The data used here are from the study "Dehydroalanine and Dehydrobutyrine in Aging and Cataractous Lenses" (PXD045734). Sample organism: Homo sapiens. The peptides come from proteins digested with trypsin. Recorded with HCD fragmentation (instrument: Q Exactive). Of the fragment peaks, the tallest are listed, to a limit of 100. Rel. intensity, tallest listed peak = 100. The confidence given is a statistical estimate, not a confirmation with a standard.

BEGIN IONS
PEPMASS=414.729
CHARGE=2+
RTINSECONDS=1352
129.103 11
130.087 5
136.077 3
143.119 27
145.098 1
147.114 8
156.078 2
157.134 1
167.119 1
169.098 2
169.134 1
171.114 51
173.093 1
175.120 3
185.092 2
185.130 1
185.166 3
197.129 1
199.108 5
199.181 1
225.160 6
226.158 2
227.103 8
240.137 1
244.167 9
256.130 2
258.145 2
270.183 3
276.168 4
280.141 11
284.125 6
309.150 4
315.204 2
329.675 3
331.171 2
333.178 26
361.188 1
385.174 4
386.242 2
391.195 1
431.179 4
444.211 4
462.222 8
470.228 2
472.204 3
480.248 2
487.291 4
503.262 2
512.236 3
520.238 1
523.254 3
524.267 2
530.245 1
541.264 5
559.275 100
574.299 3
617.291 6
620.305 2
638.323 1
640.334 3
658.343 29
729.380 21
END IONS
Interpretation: VAVPEGEK, 99%
Modifications: none
Molecular formula: C36H61N9O13
Matched intensity: 77%
Backbone bonds with an ion: 6 of 7
Source protein: Gap junction alpha-8 protein (GJA8, P48165)
Protein positions: 364-371
Taxon: Homo sapiens
Precursor neutral mass: 827.443 Da
Fragment matches: 129.10: y1-18 | 130.09: y1-17 | 143.12: a2 | 147.11: y1 | 169.13: int. VP-28 | 171.11: b2 | 197.13: int. VP | 199.11: int. PE-28 | 227.10: int. PE | 258.15: y2-18 | 270.18: b3 | 280.14: y5^2 | 284.13: int. PEG | 329.68: y6^2 | 333.18: y3 | 444.21: y4-18 | 462.22: y4 | 541.26: y5-18 | 559.28: y5 | 640.33: y6-18 | 658.34: y6 | 729.38: y7